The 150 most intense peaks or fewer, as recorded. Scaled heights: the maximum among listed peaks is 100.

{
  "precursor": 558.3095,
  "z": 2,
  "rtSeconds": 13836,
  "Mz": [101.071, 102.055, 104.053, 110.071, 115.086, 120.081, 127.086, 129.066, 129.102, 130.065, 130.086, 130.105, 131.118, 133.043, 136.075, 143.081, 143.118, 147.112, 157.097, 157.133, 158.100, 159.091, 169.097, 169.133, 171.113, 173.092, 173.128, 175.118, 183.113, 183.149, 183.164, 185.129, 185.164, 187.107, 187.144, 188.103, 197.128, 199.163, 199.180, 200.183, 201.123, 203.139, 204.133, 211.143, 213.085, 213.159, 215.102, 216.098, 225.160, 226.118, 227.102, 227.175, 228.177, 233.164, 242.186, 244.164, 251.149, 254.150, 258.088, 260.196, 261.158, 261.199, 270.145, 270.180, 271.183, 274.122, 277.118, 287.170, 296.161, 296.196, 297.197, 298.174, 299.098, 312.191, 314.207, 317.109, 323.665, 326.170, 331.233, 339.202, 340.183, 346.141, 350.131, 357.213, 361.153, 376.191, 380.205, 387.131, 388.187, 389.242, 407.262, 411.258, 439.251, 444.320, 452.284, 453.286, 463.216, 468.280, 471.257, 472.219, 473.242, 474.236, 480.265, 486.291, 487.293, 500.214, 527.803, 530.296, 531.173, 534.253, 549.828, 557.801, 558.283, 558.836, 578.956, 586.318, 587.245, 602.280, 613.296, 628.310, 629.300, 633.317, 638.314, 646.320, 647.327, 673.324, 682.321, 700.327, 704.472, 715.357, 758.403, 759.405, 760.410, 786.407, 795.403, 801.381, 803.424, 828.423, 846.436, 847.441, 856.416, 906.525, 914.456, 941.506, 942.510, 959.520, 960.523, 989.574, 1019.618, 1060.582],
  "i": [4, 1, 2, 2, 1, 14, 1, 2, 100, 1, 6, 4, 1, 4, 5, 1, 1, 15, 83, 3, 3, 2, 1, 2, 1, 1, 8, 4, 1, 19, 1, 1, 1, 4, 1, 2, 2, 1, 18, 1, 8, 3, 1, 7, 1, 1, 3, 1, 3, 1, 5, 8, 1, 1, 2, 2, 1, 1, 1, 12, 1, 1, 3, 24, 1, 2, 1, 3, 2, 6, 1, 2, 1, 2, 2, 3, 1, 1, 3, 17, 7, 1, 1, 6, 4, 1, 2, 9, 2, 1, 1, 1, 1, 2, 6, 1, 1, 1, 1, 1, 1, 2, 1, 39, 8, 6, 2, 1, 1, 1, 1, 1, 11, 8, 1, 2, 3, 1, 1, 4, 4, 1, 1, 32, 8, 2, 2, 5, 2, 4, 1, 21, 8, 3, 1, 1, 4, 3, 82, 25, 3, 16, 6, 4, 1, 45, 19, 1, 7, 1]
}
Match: (+43.01)-ILSLC(+57.02)PEIK [99%]
Mods: carbamylation on the N-terminus and carbamidomethylation on C5
Molecular formula: C49H86N12O15S
Explained intensity: 72%
Bonds covered: 8 of 8
From protein: Pyridoxal phosphate homeostasis protein (PLPBP, O94903)
Observed mass: 1114.604 Da
Stretches of unproven order: none
Peak annotations: 147.112 (y1); 260.196 (y2); 389.242 (y3); 486.291 (y4); 646.320 (y5); 323.665 (y5²⁺); 759.405 (y6); 380.205 (y6²⁺); 846.436 (y7); 959.520 (y8); 480.265 (y8²⁺); 157.097 (b1); 270.180 (b2); 357.213 (b3); 856.416 (b7); 130.086 (y1-NH3); 468.280 (y4-H2O); 628.310 (y5-H2O); 629.300 (y5-NH3); 828.423 (y7-H2O); 941.506 (y8-H2O); 471.257 (y8-H2O²⁺); 339.202 (b3-H2O); 452.284 (b4-H2O); 129.102 (a1); 242.186 (a2); 173.128 (int LS-CO); 183.113 (int LS-H2O); 201.123 (int LS); 227.102 (int PE); 258.088 (int C(+57.02)P); 274.122 (int LC(+57.02)); 296.196 (int LSL-H2O); 314.207 (int LSL); 340.183 (int PEI); 361.153 (int SLC(+57.02)); 387.131 (int C(+57.02)PE); 474.236 (int LSLC(+57.02)); 500.214 (int LC(+57.02)PE); 102.055 (immonium E); 133.043 (immonium C(cam)); 130.105 (a1+i); 158.100 (b1+i); 261.199 (y2+i); 271.183 (b2+i); 297.197 (int LSL-H2O+i); 453.286 (b4-H2O+i); 487.293 (y4+i); 647.327 (y5+i); 760.410 (y6+i); 847.441 (y7+i); 942.510 (y8-H2O+i); 960.523 (y8+i)
Another precursor seems to contribute: PLSDFILALK/2 at m/z 558.84, with 211.143 (b2); 298.174 (b3); 331.233 (y3); 444.320 (y4); 704.472 (y6); 906.525 (y8)

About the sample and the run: The sample comes from Homo sapiens. The sample: material: cell line; strain: 59M. Digest: trypsin. Fragmentation used: HCD.